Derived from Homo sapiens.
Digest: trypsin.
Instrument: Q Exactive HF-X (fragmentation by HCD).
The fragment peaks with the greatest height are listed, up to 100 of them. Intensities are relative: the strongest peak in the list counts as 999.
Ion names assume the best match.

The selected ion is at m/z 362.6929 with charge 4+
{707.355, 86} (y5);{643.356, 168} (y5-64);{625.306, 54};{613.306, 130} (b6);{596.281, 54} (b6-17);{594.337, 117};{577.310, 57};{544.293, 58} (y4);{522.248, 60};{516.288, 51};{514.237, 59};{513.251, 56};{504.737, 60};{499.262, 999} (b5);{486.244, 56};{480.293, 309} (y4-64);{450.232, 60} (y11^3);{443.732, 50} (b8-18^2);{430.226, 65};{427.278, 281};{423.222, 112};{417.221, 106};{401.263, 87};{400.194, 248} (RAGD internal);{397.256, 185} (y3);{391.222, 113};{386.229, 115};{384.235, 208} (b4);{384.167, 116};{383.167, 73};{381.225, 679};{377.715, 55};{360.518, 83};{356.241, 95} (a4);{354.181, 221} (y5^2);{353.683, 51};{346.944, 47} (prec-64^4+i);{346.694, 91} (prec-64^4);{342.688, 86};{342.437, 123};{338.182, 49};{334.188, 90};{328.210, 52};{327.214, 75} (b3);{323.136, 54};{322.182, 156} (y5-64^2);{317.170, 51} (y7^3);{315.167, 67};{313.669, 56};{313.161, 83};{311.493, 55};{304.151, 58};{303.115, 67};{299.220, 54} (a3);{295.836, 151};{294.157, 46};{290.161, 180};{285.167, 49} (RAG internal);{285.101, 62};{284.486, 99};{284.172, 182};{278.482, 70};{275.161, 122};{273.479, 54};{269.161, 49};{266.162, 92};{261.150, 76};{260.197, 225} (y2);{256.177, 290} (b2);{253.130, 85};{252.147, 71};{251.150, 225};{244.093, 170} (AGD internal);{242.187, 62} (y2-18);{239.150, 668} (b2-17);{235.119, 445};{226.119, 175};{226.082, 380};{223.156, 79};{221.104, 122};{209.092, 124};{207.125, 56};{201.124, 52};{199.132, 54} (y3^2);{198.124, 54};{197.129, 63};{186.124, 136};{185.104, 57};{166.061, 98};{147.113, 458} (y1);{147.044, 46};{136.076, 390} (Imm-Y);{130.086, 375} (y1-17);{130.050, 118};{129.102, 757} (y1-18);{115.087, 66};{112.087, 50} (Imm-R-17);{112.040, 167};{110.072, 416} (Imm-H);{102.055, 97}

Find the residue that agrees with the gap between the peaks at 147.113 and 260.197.
The peaks are 113.084 apart, matching leucine or isoleucine (L/I) with residue mass 113.084.

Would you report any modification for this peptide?
Yes: oxidation on M9.

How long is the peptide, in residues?
A total of 12 residues.

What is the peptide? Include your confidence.
VRAGDNKYM(+15.99)HLK (0.99)

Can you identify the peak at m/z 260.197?
m/z 260.197 is identified as y2, representing the last 2 residues (LK), charge 1+.

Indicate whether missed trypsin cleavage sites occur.
2 (after R2 and K7).

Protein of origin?
Cystatin-A (CSTA, P01040), residues 57 to 68.